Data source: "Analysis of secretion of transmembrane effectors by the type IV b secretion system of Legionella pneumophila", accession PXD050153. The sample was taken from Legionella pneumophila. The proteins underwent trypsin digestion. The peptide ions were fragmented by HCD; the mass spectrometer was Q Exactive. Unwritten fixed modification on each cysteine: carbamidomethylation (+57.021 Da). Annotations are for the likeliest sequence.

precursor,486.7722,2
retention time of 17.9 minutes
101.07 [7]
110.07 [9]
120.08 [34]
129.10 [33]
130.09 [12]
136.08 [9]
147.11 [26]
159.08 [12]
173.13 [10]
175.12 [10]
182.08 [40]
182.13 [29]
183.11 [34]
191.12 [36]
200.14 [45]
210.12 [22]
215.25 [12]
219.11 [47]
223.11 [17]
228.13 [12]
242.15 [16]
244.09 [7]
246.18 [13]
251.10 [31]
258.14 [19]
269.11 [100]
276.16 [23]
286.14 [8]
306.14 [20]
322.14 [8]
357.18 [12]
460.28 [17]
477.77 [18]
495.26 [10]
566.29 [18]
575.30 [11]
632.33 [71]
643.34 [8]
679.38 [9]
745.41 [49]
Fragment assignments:
  101.07 a_1+
  129.10 y_1-H2O+
  130.09 y_1-NH3+
  147.11 y_1+
  200.14 a_2+
  210.12 b_2-H2O+
  228.13 b_2+
  244.09 int GDA
  258.14 y_2-H2O+
  276.16 y_2+
  286.14 int IGD
  357.18 int IGDA
  460.28 y_4+
  477.77 parent-H2O++
  495.26 b_5-H2O+
  566.29 b_6-H2O+
  575.30 y_5+
  632.33 y_6+
  679.38 b_7-H2O+
  745.41 y_7+
Ranked matches: {"QVIGDAIEK": 0.99}
Theoretical neutral mass: 971.5288 Da
Error: +1.1 ppm
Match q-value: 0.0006
Precursor neutral mass: 971.530 Da